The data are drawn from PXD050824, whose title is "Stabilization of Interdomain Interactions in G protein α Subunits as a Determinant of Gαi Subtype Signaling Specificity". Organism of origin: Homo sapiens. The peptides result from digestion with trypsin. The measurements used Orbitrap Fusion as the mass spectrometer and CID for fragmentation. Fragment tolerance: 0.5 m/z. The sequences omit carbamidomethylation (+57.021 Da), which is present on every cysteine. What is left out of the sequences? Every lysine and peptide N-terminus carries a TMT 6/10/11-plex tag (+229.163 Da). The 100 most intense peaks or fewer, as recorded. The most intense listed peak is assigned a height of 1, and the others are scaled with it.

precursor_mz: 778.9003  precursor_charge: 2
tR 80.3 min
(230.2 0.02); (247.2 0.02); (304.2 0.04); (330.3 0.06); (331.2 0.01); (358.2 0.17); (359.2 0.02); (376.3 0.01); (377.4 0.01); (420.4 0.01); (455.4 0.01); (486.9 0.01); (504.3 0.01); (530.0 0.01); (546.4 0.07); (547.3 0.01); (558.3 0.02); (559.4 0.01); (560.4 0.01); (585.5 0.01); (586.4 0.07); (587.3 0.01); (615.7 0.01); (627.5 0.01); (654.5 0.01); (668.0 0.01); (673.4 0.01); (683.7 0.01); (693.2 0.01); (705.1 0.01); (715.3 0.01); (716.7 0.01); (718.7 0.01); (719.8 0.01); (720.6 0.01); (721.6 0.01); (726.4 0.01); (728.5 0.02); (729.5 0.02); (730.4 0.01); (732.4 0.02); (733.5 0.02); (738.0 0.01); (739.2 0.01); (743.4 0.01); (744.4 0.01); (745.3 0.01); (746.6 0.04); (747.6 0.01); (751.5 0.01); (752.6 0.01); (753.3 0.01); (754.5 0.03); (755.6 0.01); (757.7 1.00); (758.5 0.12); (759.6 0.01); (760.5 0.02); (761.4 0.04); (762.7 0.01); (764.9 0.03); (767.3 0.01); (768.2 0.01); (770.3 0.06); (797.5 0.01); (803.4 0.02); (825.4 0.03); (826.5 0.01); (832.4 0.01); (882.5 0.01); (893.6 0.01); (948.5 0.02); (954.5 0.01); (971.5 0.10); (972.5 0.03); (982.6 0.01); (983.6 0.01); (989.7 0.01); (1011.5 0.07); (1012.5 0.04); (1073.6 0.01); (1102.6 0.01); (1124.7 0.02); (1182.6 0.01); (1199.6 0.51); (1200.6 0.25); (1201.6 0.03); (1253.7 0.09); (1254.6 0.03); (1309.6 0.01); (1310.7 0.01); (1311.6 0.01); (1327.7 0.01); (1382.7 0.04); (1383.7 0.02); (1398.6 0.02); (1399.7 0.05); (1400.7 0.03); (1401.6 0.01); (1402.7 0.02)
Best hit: QPMPAAGELEER
Confidence: very strong
Elemental formula: C63[13C]4H110N17[15N]O22S
Share of listed intensity explained: 44%
From protein: Formin-like protein 1 (FMNL1, O95466)
Residues: 27-38
Precursor neutral mass: 1555.786 Da
Residues the ladder does not order: P2-M3, P4-A5, G7-E8, L9-E10
Annotation: 1199.6 -> y11; 1200.6 -> y11 13C; 358.2 -> b1; 971.5 -> y9; 1253.7 -> b10; 1011.5 -> b8; 546.4 -> y4; 586.4 -> b3; 330.3 -> a1; 304.2 -> y2; 1382.7 -> b11; 1012.5 -> b8 13C; 1254.6 -> b10 13C; 972.5 -> y9 13C; 825.4 -> b6; 754.5 -> b5; 1383.7 -> b11 13C; 359.2 -> b1 13C; 755.6 -> b5 13C; 826.5 -> b6 13C; 587.3 -> b3 13C; 547.3 -> y4 13C